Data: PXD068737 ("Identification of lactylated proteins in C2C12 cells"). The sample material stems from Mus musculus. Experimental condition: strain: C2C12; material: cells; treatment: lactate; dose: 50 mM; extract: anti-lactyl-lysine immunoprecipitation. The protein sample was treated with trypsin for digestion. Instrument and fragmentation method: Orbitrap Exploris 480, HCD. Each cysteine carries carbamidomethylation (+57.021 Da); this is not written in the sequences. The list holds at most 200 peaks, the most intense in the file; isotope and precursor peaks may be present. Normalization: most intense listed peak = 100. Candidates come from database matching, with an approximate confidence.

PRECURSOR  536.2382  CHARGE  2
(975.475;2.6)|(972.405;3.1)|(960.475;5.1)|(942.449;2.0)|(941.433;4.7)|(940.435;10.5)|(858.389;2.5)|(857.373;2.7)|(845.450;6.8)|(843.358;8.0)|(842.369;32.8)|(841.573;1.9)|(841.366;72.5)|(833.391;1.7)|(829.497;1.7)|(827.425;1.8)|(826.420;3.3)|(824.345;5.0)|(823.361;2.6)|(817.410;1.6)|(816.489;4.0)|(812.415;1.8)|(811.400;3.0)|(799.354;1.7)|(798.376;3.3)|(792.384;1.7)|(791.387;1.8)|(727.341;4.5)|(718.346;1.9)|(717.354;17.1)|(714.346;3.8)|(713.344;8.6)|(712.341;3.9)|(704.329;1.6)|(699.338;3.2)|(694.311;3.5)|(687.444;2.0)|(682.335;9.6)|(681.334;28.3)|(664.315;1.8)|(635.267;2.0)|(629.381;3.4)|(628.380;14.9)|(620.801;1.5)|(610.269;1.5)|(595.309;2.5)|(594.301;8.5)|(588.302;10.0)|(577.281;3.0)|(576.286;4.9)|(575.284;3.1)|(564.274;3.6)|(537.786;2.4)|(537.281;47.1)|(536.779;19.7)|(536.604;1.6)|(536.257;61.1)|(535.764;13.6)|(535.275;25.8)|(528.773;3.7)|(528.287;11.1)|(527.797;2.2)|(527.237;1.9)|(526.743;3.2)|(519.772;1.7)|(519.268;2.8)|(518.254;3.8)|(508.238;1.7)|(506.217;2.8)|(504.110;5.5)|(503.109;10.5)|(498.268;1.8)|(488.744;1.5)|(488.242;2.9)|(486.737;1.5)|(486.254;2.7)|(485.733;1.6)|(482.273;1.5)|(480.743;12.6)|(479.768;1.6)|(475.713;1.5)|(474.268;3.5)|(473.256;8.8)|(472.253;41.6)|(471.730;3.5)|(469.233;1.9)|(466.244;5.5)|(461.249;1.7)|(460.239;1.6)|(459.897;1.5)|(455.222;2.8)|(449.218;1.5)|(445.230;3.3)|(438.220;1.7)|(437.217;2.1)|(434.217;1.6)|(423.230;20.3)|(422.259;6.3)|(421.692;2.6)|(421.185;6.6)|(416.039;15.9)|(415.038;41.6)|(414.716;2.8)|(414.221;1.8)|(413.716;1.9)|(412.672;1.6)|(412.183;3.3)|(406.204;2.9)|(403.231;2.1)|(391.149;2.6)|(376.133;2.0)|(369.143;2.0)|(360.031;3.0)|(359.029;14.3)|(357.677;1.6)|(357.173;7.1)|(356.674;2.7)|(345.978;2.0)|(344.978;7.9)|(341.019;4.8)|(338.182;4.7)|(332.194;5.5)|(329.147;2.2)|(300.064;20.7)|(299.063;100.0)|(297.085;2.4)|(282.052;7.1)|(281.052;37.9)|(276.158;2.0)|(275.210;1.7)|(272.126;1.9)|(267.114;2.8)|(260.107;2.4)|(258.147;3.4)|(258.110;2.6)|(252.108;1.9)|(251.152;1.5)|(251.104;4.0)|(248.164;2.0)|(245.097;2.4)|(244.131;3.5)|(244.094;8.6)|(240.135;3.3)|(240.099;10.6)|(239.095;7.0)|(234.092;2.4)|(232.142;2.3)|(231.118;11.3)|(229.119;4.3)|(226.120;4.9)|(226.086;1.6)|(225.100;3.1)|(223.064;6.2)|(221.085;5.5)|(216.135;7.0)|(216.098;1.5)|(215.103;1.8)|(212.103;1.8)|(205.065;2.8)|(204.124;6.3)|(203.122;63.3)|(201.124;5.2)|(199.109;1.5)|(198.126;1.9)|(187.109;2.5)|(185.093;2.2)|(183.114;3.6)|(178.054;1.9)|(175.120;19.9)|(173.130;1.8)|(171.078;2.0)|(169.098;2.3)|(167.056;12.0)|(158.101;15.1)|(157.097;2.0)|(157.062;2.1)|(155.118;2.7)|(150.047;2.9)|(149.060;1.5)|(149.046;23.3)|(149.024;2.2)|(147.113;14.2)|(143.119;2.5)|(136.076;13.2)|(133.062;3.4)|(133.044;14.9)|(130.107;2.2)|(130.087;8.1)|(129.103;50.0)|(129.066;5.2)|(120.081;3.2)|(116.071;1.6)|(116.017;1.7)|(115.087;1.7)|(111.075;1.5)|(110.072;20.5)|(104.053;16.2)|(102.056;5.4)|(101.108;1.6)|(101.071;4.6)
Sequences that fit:
#1 MVCSQQYR - 90%
Modified residues: only the fixed ones
Monoisotopic mass: 1070.4637 Da
Explained intensity: 24%
Cleavages seen: 7 of 7
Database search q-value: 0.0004
Organism: Mus musculus
Peaks accounted for: 101.071: imm Q, 104.053: imm M, 133.044: imm C(cam), 136.076: imm Y, 175.120: y1, 203.122: a2, 204.124: a2 M+1, 231.118: b2, 338.182: y2, 376.133: internal-CSQ, 391.149: b3, 412.183: y6-H2O++, 412.672: y6-NH3++, 421.185: y6++, 449.218: y3-NH3, 466.244: y3, 527.237: parent-H2O++, 577.281: y4-NH3, 594.301: y4, 595.309: y4 M+1, 681.334: y5, 682.335: y5 M+1, 823.361: y6-H2O, 824.345: y6-NH3, 841.366: y6, 842.369: y6 M+1, 940.435: y7, 941.433: y7 M+1